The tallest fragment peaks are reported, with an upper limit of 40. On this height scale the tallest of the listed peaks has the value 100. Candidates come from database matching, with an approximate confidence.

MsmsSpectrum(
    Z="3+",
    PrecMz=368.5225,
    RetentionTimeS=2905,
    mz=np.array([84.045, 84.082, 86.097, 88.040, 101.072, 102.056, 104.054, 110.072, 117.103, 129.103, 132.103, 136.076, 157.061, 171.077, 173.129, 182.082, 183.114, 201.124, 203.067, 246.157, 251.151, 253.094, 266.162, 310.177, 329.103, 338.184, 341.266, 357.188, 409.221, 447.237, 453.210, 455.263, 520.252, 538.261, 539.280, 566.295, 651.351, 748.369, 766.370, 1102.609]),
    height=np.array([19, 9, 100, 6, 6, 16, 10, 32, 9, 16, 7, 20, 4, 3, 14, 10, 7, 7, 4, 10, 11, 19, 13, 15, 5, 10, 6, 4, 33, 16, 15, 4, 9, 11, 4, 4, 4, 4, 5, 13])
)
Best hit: SIHDLEARY
Certainty: high, 99%
Modifications: none
Molecular formula: C48H74N14O16
Theoretical neutral mass: 1102.5407 Da
Intensity explained: 70%
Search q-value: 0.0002
Protein's organism: Homo sapiens
Peak assignments: 84.045 Imm-E-H2O, 86.097 Imm-L/I, 88.040 Imm-D, 102.056 Imm-E, 110.072 Imm-H, 136.076 Imm-Y, 173.129 a2, 182.082 y1, 183.114 b2-H2O, 201.124 b2, 251.151 int(IH), 253.094 int(HD), 338.184 b3, 357.188 int(EAR), 409.221 y3, 453.210 b4, 520.252 y4-H2O, 538.261 y4, 566.295 b5, 651.351 y5, 748.369 b7-H2O, 766.370 b7

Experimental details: Species sampled: Homo sapiens. The sample: extract: MHC class I immunoprecipitated peptides. Digestion enzyme: none used. For these measurements the instrument was orbitrap.